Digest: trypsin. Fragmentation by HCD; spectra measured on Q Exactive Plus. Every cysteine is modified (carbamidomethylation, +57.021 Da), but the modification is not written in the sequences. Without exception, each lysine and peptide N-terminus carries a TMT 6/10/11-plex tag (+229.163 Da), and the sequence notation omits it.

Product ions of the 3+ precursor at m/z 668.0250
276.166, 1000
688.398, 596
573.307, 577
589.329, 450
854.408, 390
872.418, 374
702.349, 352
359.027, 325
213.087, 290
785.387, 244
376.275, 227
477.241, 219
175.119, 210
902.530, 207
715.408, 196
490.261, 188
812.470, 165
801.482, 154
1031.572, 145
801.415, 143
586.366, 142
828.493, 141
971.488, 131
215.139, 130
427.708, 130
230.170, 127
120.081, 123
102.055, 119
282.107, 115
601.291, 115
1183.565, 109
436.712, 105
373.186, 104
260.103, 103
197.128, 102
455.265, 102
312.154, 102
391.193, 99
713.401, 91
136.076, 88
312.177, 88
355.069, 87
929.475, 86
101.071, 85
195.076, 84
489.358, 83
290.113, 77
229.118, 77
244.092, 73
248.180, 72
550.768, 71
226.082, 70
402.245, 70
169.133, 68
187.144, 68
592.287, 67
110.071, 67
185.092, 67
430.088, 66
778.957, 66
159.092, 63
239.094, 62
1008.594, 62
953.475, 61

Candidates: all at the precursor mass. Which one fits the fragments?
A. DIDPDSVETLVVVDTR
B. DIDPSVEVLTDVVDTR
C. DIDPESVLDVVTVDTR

A, DIDPDSVETLVVVDTR.

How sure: 0.99
Interpreted peaks:
102.055 → imm. E
175.119 → y1
185.092 → int DP-CO
187.144 → int TL-CO
197.128 → int TL-H2O
213.087 → int DP
215.139 → int TL
229.118 → int ID
230.170 → intact tag
276.166 → y2
373.186 → y3-H2O
391.193 → y3
490.261 → y4
573.307 → b3
589.329 → y5
688.398 → y6
785.387 → b5
801.482 → y7
854.408 → b6-H2O
872.418 → b6
902.530 → y8
953.475 → b7-H2O
971.488 → b7
1031.572 → y9
1183.565 → b9-H2O